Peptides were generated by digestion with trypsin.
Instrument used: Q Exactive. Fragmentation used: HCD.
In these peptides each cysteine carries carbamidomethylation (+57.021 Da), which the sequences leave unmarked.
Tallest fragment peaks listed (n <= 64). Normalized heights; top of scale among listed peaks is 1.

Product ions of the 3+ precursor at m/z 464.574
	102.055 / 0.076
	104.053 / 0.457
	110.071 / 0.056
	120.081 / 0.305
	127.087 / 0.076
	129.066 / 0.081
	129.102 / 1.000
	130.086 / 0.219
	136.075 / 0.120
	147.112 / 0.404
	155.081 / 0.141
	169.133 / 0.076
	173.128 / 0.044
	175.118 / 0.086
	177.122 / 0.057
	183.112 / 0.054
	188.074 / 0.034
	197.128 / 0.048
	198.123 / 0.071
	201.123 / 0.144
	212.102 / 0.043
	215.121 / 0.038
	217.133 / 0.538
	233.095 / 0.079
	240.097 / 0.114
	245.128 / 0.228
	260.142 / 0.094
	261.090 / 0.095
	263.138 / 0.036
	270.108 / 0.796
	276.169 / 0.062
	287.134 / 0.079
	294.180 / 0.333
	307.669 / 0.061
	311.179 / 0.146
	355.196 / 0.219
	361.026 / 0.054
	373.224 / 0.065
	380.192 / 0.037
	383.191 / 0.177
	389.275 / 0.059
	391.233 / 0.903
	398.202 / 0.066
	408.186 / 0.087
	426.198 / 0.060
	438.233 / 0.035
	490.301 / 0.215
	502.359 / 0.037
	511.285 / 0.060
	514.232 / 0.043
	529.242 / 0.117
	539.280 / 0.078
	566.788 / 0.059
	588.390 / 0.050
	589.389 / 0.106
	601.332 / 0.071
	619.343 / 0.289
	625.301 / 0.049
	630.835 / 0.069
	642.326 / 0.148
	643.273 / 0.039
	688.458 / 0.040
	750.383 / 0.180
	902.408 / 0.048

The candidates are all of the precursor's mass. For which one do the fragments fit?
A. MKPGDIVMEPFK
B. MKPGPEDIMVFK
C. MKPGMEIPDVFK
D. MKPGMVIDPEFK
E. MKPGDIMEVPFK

E, peptide MKPGDIMEVPFK.

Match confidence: high, 99%
Peak labels:
102.055 → imm E
104.053 → imm M
120.081 → imm F
127.087 → PG-CO internal
129.102 → y1-H2O
130.086 → y1-NH3
147.112 → y1
155.081 → PG internal
169.133 → VP-CO internal
197.128 → VP internal
217.133 → PF-CO internal
233.095 → ME-CO internal
245.128 → PF internal
260.142 → b2
261.090 → ME internal
270.108 → PGD internal
276.169 → y2-H2O
294.180 → y2
373.224 → y3-H2O
383.191 → PGDI internal
391.233 → y3
398.202 → KPGD internal
490.301 → y4
514.232 → PGDIM internal
529.242 → b5
566.788 → y10^2+
601.332 → y5-H2O
619.343 → y5
625.301 → b6-NH3
630.835 → y11^2+
642.326 → b6
643.273 → PGDIME internal
750.383 → y6
902.408 → b8